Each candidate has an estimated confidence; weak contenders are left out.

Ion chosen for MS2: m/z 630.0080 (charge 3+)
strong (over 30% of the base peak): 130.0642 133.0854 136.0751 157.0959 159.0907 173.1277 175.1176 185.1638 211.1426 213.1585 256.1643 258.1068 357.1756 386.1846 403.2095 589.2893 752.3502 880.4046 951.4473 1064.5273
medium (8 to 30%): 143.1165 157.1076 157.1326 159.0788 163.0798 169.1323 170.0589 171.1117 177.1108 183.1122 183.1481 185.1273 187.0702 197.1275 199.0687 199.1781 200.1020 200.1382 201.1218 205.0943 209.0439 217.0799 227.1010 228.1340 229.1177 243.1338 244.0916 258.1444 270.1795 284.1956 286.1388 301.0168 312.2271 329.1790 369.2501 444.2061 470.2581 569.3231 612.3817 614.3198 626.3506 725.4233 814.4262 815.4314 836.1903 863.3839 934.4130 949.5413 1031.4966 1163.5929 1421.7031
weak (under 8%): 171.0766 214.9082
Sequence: GVVLVAGEVIAQYWPMR (confident)
Mods: none; Formula: C88H138N22O22S; Precursor error: -2.9 ppm; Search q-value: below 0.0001; Protein match: Probable inorganic carbon transporter subunit DabA (dabA, A0A0K2GK39); Protein positions: 19-35; Organism: Nitrospira moscoviensis; Observed mass: 1887.002 Da; Residues whose order the peaks leave open: G1-V2, V5-E8, P15-M16
Assigned peaks: y1 = 175.12; y3 = 403.21; y4 = 589.29; y5 = 752.35; y6 = 880.40; y7 = 951.45; y8 = 1064.53; y9 = 1163.59; b2 = 157.10; b3 = 256.16; b4 = 369.25; b8 = 725.42; y1-H2O = 157.11; y3-NH3 = 386.18; y6-NH3 = 863.38; y7-NH3 = 934.41; int VA-CO = 143.12; int IA-CO = 157.13; int VA = 171.11; int IA = 185.13; int VL-CO = 185.16; int GE = 187.07; int AQ = 200.10; int EV-CO = 201.12; int VL = 213.16; int VAG = 228.13; int EV = 229.12; int AGE = 258.11; int LVA = 284.20; int GEV = 286.14; int VVL = 312.23; int VAGE = 357.18; Imm-Y = 136.08; Imm-W = 159.09

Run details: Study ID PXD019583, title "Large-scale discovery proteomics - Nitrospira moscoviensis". The material is from Nitrospira moscoviensis. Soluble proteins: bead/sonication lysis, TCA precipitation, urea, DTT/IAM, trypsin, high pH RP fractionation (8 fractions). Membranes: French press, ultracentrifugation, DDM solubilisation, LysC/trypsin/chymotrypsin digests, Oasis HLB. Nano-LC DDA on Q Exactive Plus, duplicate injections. Experimental condition: run type: fraction series; strain: M-1; genome: NZ_CP011801.1; material: cells; medium: NOB mineral salts medium with nitrite; setting: membrane bioreactor, steady state; extract: soluble protein fraction, high pH reversed-phase fractionated; fraction: high pH fraction 8. The digest was prepared with trypsin.